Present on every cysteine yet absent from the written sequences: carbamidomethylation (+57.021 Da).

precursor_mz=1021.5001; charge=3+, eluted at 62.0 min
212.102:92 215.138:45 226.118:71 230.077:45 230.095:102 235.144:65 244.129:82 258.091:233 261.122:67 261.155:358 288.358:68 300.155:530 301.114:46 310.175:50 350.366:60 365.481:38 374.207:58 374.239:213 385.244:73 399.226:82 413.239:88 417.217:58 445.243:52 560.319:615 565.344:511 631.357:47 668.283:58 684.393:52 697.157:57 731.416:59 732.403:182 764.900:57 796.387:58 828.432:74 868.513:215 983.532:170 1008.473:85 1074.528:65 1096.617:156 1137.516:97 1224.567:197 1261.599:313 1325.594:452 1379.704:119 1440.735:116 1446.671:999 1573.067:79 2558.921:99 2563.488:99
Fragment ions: 560.319 -> y4, 300.155 -> b3, 1325.594 -> y11, 261.155 -> y2, 1261.599 -> y11-CH4SO, 868.513 -> b8, 374.239 -> y3, 1224.567 -> y10, 732.403 -> y6, 983.532 -> b9, 1096.617 -> b10, 1137.516 -> y9, 413.239 -> b4, 1008.473 -> y8, 244.129 -> y2-NH3, 399.226 -> int. GEIV, 385.244 -> a4, 631.357 -> y5, 301.114 -> int. DGQ, 215.138 -> int. IT, 230.077 -> int. ND
Best hit: LGEIVDKIDLNNDGQITSEEM(ox)TAWINK, 99%
Molecular formula: C131H212N34O48S | Calculated mass: 3061.4914 Da | Precursor mass error: -4.2 ppm | Backbone bonds with an ion: 14 of 26 | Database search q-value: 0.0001 | Source protein: Reticulocalbin-3 (G4V611) | Protein's organism: Schistosoma mansoni | Precursor neutral mass: 3061.478 Da

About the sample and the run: Sample organism: Schistosoma mansoni. Experimental condition: material: esophageal fragment; time: adult, 45 days after mouse infection. Enzyme: trypsin.